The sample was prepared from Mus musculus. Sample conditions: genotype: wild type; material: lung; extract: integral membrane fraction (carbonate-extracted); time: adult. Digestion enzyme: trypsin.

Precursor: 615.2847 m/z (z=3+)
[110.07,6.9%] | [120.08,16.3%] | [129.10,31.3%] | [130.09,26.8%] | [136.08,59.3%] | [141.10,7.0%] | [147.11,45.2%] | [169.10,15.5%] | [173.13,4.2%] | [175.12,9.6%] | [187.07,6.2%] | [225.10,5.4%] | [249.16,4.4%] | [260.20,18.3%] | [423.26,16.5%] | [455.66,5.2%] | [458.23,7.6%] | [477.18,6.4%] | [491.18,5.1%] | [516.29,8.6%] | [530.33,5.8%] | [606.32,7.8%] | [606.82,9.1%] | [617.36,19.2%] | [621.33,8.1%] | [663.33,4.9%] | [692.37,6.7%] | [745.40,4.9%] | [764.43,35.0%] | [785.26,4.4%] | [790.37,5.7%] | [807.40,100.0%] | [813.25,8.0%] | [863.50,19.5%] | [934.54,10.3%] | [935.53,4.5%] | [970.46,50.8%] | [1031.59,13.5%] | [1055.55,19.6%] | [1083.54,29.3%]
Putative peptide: ADNC[Trioxidation]HSHPAVFSEILR
Confidence: 0.85
Competing matches: -
Molecular formula: C77H118N24O27S
Calculated monoisotopic mass: 1842.8319 Da
Mass error: +0.2 ppm
Share of listed intensity explained: 26%
Backbone bonds with an ion: 8 of 15
Measured neutral mass: 1842.832 Da
Residues whose order the peaks leave open: A1-D2, N3-H7, E13-L15
Peak labels: 110.07 (immonium H); 120.08 (immonium F); 175.12 (y1); 187.07 (b2); 455.66 (b8++); 491.18 (b9++); 516.29 (y9++); 530.33 (y4); 617.36 (y5); 764.43 (y6); 785.26 (a7); 813.25 (b7); 863.50 (y7); 934.54 (y8); 1031.59 (y9)